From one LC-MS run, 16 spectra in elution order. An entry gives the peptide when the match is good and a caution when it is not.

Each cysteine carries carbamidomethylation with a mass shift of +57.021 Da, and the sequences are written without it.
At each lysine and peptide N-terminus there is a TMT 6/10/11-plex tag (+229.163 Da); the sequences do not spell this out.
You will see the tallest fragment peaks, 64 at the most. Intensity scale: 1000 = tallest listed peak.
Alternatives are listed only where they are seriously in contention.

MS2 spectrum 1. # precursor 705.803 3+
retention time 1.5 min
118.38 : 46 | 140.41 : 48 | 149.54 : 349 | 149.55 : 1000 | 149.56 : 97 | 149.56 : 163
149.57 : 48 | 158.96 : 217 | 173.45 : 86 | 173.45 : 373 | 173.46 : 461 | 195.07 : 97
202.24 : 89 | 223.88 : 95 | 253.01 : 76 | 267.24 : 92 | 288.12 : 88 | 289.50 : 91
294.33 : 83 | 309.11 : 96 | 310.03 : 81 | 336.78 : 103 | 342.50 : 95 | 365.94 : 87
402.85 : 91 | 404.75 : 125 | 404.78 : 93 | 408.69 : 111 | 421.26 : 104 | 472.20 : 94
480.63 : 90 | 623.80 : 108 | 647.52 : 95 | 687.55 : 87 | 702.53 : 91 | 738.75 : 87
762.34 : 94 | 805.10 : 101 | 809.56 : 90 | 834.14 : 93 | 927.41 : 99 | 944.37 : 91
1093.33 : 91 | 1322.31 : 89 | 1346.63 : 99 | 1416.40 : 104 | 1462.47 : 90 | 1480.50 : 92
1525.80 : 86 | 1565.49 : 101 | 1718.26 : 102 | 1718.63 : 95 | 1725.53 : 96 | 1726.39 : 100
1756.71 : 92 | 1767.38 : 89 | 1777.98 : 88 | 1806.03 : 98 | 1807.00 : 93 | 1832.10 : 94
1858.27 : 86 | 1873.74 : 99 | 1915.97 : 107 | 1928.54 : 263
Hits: no peptide assigned

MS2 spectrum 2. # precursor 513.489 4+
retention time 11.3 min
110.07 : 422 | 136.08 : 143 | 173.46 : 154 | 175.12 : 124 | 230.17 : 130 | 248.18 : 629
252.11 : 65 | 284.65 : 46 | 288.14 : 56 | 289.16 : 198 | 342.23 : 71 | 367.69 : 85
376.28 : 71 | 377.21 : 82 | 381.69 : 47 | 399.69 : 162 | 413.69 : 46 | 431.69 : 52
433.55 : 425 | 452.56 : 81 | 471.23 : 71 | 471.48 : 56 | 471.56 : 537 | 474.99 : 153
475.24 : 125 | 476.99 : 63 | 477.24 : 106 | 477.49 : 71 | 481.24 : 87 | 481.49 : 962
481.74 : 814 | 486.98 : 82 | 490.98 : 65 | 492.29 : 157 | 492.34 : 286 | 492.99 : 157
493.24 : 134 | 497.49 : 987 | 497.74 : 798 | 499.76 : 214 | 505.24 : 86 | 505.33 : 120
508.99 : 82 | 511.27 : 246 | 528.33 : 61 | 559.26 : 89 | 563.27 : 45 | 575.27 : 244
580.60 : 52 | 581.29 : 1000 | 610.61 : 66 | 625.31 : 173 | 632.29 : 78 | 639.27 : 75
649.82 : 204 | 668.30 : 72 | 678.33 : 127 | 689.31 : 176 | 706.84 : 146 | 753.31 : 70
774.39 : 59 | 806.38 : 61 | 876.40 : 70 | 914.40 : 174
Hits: not identified

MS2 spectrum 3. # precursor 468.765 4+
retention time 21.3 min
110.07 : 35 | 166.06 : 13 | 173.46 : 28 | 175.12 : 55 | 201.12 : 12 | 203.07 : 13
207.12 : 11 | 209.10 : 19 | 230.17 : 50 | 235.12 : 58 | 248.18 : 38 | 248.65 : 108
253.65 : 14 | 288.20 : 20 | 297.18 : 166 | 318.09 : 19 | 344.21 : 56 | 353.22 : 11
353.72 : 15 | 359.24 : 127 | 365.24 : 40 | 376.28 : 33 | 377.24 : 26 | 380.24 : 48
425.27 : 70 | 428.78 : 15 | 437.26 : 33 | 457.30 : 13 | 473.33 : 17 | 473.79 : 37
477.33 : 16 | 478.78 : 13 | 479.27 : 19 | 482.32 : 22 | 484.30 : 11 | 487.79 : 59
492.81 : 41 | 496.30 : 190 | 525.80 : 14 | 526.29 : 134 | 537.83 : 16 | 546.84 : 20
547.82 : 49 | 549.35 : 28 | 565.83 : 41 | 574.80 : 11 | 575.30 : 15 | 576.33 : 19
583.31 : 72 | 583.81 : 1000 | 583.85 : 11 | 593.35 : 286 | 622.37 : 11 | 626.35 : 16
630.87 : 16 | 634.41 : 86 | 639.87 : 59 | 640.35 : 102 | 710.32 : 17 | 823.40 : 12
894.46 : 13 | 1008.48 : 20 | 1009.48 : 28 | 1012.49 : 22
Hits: unidentified

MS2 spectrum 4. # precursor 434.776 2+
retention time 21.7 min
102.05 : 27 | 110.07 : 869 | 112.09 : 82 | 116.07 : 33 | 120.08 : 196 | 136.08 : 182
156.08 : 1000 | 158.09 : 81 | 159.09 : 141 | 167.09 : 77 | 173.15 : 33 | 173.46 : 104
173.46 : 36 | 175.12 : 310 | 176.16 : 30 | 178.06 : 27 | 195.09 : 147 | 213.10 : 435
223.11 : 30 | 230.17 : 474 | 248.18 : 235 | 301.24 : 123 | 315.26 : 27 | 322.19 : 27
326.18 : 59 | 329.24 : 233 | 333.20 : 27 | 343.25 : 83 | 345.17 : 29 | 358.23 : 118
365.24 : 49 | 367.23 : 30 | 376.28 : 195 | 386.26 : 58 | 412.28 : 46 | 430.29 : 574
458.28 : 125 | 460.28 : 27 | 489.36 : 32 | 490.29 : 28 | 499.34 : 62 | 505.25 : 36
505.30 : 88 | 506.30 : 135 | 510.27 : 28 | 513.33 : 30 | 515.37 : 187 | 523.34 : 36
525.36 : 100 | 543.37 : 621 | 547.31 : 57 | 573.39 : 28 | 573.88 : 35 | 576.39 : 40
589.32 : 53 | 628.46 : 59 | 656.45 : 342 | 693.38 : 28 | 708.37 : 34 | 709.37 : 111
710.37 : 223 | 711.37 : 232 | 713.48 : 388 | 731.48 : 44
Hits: unassigned

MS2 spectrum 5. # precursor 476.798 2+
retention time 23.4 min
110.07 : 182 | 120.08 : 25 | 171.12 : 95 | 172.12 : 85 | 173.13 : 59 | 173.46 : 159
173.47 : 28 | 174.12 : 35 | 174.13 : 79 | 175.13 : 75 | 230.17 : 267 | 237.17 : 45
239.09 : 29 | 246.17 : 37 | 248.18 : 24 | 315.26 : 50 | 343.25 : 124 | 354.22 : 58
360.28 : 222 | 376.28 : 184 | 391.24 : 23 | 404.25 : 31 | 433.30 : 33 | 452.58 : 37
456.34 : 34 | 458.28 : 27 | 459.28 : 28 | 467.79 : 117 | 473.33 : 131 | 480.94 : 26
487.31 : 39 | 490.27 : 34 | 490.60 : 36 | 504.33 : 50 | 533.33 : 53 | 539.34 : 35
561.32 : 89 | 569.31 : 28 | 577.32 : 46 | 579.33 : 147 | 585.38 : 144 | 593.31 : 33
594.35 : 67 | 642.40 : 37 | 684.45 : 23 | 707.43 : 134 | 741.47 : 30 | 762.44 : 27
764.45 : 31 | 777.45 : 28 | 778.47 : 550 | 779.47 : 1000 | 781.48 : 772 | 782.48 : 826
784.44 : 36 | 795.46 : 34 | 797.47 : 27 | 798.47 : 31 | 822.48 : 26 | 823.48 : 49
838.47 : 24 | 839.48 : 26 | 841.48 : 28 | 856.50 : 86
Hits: unassigned

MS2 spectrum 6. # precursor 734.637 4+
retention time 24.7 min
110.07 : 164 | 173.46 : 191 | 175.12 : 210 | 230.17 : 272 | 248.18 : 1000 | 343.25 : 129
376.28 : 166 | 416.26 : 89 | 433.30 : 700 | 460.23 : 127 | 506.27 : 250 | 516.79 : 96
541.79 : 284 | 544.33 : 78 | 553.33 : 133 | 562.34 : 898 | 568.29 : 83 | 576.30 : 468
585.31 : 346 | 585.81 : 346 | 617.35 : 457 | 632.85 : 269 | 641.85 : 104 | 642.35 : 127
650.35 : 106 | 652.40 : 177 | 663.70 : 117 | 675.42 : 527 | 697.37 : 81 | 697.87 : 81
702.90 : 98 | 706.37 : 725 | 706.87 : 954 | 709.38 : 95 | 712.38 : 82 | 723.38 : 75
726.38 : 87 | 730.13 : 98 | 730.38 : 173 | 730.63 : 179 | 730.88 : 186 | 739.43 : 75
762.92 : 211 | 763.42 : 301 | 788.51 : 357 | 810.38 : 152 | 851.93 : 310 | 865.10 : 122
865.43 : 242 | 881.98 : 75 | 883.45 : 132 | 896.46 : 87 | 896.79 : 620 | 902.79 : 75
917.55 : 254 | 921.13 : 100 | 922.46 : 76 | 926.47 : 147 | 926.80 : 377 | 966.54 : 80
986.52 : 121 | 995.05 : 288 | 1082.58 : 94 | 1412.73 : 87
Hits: none found

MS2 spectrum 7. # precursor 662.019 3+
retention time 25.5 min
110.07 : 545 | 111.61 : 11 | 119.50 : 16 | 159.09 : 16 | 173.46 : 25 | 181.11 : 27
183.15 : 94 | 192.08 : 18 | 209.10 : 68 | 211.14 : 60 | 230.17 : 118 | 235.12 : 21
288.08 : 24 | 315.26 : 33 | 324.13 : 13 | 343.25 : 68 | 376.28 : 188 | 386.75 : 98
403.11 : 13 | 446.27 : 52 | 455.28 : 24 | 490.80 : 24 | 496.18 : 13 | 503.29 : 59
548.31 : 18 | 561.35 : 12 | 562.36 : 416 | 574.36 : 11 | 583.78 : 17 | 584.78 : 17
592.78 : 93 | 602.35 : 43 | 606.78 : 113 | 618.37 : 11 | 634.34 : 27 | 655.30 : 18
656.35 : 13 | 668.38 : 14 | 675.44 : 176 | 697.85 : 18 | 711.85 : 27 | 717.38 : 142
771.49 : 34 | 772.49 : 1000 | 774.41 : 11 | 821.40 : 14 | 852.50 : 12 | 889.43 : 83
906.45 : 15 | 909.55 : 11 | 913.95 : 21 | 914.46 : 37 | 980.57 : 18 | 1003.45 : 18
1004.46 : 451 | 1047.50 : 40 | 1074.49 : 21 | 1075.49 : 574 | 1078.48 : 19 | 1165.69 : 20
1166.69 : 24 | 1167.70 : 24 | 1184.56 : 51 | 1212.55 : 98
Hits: none found

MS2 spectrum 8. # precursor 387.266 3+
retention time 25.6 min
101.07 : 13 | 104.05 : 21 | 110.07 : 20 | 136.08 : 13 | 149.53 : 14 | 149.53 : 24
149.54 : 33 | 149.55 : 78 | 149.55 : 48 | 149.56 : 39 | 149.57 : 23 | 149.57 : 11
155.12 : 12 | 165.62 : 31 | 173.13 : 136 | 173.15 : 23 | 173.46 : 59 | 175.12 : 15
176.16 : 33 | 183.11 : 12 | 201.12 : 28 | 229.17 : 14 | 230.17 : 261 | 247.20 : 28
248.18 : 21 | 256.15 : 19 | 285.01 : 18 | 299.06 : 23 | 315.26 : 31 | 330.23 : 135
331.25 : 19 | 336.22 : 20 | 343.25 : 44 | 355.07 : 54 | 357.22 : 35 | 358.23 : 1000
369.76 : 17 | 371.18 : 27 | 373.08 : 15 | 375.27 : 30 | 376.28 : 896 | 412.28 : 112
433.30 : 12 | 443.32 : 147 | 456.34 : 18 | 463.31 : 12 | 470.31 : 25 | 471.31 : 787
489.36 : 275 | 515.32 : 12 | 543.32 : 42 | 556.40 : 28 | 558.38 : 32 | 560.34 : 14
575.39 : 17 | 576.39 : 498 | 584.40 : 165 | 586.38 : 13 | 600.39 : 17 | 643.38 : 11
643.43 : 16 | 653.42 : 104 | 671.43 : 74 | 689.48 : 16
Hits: {"LAGLSLK": "80%"}
Identified fragments:
  376.28 y(1)
  489.36 y(2)
  576.39 y(3)
  689.48 y(4)
  343.25 b(1)
  471.31 b(3)
  584.40 b(4)
  671.43 b(5)
  558.38 y(3)-H2O
  653.42 b(5)-H2O
  315.26 a(1)
  443.32 a(3)
  556.40 a(4)
  643.43 a(5)
  173.13 int LS-CO
  183.11 int LS-H2O
  201.12 int LS
  230.17 intact tag

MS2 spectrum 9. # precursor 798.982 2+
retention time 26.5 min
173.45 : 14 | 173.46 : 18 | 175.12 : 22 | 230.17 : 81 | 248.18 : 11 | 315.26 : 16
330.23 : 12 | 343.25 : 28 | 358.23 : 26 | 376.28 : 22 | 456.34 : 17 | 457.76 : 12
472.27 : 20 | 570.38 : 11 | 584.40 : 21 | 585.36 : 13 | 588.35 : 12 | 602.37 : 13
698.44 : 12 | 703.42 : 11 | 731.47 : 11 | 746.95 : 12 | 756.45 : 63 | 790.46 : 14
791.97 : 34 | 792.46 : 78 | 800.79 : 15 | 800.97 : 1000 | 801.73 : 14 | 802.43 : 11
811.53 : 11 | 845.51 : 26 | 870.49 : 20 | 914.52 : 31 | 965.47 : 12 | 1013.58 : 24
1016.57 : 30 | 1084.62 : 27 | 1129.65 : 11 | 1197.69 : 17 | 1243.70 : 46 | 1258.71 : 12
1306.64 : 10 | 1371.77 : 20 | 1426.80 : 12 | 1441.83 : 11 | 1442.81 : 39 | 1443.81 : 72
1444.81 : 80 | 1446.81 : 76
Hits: unknown

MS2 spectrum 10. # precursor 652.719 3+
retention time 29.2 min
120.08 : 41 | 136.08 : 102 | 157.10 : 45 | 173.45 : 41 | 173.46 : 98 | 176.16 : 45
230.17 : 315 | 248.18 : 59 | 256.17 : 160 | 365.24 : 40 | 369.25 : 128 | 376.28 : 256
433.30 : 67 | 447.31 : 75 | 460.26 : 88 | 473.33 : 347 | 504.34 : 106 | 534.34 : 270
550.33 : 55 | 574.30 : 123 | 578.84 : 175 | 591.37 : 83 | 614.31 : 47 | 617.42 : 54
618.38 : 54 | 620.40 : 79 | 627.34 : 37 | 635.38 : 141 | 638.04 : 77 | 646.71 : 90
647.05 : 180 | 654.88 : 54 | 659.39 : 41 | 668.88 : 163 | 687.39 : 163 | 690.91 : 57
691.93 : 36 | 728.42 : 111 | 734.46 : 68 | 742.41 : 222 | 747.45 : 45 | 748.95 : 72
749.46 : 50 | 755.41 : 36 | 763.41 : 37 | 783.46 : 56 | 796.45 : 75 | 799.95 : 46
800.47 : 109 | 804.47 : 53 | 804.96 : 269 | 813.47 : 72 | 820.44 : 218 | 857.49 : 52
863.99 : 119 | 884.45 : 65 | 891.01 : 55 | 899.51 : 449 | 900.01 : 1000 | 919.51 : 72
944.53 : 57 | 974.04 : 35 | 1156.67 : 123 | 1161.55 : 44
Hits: unidentified

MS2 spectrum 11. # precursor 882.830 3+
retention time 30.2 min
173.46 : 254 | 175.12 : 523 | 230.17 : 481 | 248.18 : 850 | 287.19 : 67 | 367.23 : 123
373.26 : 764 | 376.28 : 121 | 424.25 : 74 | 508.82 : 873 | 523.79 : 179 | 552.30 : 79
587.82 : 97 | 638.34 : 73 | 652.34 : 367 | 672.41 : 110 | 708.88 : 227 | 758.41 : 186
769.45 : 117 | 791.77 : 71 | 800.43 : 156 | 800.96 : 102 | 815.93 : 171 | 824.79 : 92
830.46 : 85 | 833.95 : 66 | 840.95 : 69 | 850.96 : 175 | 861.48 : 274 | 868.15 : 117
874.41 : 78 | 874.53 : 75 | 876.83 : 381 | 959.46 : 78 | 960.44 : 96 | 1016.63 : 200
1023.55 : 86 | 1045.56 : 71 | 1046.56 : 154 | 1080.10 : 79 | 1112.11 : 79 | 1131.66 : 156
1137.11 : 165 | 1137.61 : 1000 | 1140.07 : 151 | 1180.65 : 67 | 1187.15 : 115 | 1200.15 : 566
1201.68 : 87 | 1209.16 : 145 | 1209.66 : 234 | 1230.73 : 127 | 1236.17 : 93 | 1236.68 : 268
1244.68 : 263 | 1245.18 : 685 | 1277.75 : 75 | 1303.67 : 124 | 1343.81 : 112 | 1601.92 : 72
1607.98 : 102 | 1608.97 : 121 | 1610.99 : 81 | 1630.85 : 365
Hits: not identified

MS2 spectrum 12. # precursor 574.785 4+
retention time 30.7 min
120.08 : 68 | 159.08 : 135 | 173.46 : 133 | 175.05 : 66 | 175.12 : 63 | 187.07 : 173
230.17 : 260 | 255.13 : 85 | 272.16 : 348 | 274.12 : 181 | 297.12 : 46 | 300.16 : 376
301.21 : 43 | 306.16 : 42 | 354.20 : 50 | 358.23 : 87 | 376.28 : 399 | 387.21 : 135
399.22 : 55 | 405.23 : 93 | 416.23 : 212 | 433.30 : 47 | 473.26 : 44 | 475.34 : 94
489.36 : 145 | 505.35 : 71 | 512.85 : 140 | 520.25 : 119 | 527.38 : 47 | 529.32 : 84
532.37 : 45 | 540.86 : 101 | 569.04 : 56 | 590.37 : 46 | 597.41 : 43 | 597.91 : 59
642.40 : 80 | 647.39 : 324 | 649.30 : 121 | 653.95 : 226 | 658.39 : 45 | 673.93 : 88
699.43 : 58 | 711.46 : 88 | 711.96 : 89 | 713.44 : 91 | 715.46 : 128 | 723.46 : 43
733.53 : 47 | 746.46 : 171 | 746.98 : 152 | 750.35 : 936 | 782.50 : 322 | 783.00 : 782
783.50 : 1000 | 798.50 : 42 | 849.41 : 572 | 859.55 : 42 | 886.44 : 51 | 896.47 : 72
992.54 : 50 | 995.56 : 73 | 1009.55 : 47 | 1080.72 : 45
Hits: unidentified

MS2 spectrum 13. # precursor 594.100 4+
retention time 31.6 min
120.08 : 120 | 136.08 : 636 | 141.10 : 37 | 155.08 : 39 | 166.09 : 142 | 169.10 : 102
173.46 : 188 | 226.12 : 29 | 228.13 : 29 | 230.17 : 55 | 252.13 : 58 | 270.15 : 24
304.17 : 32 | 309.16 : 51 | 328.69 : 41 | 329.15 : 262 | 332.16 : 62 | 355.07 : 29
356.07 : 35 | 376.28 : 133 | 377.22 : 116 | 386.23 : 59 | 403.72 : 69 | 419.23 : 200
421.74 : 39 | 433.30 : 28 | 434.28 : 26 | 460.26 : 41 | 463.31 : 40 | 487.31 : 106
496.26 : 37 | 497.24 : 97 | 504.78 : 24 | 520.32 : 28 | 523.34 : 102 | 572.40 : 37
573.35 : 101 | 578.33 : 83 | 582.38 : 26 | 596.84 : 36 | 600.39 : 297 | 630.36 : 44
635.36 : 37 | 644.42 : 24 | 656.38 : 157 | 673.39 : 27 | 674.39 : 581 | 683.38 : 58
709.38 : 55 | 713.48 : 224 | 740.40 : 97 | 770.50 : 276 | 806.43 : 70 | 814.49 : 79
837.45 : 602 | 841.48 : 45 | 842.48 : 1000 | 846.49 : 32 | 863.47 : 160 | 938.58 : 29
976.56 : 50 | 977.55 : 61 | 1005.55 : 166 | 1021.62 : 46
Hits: unknown
Some peaks fit a peptide that may have been co-isolated: YELIDIPMDSK [z=3] - y(1) 376.28, y(2) 463.31, y(3) 578.33, b(3) 635.36, y(4) 709.38, y(5) 806.43, b(5) 863.47, b(6) 976.56

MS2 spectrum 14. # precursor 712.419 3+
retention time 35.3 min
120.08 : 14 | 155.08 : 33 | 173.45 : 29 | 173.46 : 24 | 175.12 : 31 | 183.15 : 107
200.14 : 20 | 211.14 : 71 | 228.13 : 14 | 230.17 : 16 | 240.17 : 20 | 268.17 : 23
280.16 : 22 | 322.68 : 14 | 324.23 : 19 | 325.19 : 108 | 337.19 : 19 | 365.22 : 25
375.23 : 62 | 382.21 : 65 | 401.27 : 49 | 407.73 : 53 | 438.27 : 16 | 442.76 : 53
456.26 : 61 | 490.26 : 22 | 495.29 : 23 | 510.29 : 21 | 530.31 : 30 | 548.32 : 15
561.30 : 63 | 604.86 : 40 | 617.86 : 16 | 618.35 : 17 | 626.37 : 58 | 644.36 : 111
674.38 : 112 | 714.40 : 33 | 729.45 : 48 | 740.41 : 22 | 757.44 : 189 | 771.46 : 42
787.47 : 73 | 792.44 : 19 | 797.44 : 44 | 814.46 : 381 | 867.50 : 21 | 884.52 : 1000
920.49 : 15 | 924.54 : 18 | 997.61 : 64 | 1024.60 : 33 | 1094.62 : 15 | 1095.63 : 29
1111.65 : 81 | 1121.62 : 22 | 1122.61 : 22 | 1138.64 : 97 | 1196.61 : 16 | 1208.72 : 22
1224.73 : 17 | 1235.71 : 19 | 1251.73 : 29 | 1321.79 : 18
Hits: no reliable match

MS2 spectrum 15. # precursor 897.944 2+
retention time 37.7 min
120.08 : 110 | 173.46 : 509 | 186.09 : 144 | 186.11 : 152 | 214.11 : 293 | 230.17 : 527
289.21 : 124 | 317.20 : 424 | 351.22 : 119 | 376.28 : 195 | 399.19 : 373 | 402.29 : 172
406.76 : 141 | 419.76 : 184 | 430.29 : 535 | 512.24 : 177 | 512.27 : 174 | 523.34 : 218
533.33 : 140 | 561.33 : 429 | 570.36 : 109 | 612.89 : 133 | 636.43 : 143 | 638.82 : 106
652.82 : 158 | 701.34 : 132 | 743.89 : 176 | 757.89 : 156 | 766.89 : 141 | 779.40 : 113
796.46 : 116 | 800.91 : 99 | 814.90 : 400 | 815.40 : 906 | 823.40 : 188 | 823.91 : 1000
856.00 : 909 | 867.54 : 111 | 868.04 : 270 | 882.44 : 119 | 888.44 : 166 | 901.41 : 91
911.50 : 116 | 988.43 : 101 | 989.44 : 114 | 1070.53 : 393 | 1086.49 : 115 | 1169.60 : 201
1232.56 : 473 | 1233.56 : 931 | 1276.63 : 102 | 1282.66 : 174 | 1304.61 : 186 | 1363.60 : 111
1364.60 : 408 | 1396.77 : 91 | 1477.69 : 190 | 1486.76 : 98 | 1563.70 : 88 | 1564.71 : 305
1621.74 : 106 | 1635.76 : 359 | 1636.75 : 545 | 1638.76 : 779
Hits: not identified

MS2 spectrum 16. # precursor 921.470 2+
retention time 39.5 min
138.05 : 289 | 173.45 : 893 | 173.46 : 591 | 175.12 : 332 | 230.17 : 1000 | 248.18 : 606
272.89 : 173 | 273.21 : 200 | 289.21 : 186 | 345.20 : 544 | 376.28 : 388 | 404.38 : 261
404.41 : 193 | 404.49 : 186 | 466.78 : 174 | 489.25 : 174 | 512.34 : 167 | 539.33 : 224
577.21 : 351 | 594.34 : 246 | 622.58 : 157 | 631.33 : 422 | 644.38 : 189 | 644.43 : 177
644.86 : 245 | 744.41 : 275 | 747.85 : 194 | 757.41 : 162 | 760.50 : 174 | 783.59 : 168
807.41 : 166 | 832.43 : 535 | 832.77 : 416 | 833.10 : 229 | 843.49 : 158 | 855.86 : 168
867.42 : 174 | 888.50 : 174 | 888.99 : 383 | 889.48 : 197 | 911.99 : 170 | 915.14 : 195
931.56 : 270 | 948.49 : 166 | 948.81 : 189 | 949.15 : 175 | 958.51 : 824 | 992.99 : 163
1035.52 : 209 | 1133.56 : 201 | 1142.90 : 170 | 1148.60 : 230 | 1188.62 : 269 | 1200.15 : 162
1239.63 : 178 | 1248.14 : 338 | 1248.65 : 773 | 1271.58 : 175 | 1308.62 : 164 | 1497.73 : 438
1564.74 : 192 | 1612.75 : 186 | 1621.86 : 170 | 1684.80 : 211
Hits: unknown

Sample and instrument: This one is from Homo sapiens. The sample: material: sperm from semen; clinical group: normal. Digested with trypsin. Peptides were fragmented with HCD and the spectra were recorded on Orbitrap Fusion.